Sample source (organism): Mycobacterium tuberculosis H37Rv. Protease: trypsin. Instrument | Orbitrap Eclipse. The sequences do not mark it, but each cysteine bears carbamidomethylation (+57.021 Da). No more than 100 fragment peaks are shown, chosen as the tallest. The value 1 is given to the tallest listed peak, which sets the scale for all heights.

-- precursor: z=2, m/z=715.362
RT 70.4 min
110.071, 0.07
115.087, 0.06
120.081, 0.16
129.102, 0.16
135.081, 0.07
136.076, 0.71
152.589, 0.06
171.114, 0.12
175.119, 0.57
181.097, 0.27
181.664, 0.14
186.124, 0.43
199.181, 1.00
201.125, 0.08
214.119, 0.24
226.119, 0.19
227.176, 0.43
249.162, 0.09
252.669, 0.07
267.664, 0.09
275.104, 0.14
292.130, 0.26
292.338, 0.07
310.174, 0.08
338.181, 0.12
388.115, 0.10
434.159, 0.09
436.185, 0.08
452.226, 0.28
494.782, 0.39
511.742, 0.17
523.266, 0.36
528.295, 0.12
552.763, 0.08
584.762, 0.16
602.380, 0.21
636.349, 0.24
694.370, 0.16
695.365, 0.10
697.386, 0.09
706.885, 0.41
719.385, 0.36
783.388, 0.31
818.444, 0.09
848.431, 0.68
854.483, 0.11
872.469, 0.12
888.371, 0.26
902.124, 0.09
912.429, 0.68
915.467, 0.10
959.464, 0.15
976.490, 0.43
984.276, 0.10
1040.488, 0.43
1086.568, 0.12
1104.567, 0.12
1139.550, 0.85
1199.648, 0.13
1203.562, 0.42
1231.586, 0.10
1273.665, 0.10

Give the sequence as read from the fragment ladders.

A neutral mass of 1428.709 Da follows from the precursor at m/z 715.362 with charge 2+.

For the y series, read from the C-terminus and start from water plus a proton (19.018):
y1 175.119: +156.101 = R
y2 338.181: +163.062 = Y
y3 452.226: +114.045 = N
y4 523.266: +71.040 = A
y5 636.349: +113.083 = L/I
y6 783.388: +147.039 = M(+15.99)
y7 912.429: +129.041 = E
y8 1040.488: +128.059 = Q
y9 1203.562: +163.074 = Y
The whole peptide (MH+) lies 226.15 above the last y ion, matching a gap consistent with L/I + L/I

Reading, N- to C-terminus: <226.15>YQEM(+15.99)LANYR (unresolved stretches are given as masses). Mass does not tell L from I, so L stands for either.

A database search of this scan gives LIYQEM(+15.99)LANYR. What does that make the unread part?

LI weighs 226.168, for the gap of 226.15.
The peptide's calculated mass is 1428.707 Da.

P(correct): 99%
Annotated peaks: a2 (199.18) | y9-CH4SO (1139.55) | imm Y (136.08) | y7-CH4SO (848.43) | y7 (912.43) | y1 (175.12) | b2 (227.18) | y8-CH4SO (976.49) | y8 (1040.49) | y9 (1203.56) | y6-CH4SO (719.39) | y4 (523.27) | y6 (783.39) | y3 (452.23) | y5 (636.35) | y8-H2O 2+ (511.74) | y2 (338.18)